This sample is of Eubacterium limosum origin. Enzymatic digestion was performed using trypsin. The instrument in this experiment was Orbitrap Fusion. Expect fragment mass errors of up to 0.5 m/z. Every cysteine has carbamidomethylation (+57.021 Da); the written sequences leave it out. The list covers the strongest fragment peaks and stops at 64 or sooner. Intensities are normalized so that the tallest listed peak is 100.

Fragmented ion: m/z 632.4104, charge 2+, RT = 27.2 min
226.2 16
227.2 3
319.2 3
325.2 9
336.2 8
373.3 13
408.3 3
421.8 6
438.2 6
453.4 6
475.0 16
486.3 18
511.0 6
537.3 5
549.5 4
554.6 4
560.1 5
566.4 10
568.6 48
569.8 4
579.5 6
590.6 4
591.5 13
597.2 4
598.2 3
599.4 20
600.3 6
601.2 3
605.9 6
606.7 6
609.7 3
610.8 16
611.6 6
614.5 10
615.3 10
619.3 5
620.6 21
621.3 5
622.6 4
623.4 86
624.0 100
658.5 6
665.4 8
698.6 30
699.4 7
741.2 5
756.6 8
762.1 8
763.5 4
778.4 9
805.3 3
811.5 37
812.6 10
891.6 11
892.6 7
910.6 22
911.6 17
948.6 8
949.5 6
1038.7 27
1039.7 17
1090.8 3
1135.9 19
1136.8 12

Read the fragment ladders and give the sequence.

For precursor m/z 632.4104 and charge 2+: neutral mass 1262.806 Da.

y ions in order from the C-terminus, measured from water plus a proton (19.018):
y? 373.3: +354.3 = a gap, left open
y? 486.3: +113.0 = L/I
y? 599.4: +113.1 = L/I
y? 698.6: +99.2 = V
y? 811.5: +112.9 = L/I
y? 910.6: +99.1 = V
y? 1038.7: +128.1 = K/Q
y? 1135.9: +97.2 = P
Remainder from the last y ion to MH+: 127.9 = K/Q

b ladder (N-terminus first), start = proton (1.007):
b2 226.2: +225.2 = a gap consistent with K/Q + P
b4 453.4: +227.2 = a gap consistent with A + R, or K/Q + V, or L/I + N
b5 566.4: +113.0 = L/I
b6 665.4: +99.0 = V
b8 891.6: +226.2 = a gap consistent with E + P, or L/I + L/I
Beyond the last b ion, up to the whole peptide (MH+, less water): 354.2 = a gap, left open

These steps get as far as (K/Q)P(K/Q)VLVLL[354.3], leaving the gaps open. I and L are not distinguished.

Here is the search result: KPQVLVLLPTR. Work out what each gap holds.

354.3 = PTR (calculated 354.202)
Whole peptide: calculated 1262.807 Da, measured 1262.806.

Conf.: 99%
Fragment annotation: 373.3 (y3) | 486.3 (y4) | 599.4 (y5) | 698.6 (y6) | 811.5 (y7) | 910.6 (y8) | 1038.7 (y9) | 1135.9 (y10) | 568.6 (y10^2) | 226.2 (b2) | 453.4 (b4) | 566.4 (b5) | 665.4 (b6) | 891.6 (b8) | 336.2 (b3-18) | 549.5 (b5-17) | 623.4 (precursor-18^2) | 600.3 (y5 M+1) | 699.4 (y6 M+1) | 812.6 (y7 M+1) | 1039.7 (y9 M+1) | 1136.8 (y10 M+1)